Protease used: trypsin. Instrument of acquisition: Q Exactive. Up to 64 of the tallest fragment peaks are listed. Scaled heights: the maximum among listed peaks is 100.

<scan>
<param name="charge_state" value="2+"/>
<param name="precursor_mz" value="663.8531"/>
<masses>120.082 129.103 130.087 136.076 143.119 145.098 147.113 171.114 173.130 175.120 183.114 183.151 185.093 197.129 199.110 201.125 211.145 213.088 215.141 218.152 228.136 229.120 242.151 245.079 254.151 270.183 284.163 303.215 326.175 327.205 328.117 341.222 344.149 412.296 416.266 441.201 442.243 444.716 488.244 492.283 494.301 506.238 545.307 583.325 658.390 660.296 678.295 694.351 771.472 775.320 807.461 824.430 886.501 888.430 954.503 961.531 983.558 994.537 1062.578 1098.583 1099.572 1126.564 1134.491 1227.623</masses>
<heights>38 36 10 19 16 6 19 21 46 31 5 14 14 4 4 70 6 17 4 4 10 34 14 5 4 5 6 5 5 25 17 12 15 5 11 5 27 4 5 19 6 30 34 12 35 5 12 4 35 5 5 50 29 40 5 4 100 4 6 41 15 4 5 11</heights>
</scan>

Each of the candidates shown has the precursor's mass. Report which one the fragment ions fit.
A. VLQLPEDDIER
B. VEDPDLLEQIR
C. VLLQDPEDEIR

Best fit: B
The b and y ions that match come to 3 for A, 13 for B and 2 for C.

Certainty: confident
Assigned peaks:
175.120 y1
185.093 internal DP-CO
201.125 a2
213.088 internal DP
229.120 b2
242.151 internal QI
245.079 internal ED
326.175 internal PDL
328.117 internal DPD
344.149 b3
416.266 y3
441.201 b4
492.283 y8 2+
545.307 y4
658.390 y5
771.472 y6
886.501 y7
983.558 y8
1098.583 y9
1227.623 y10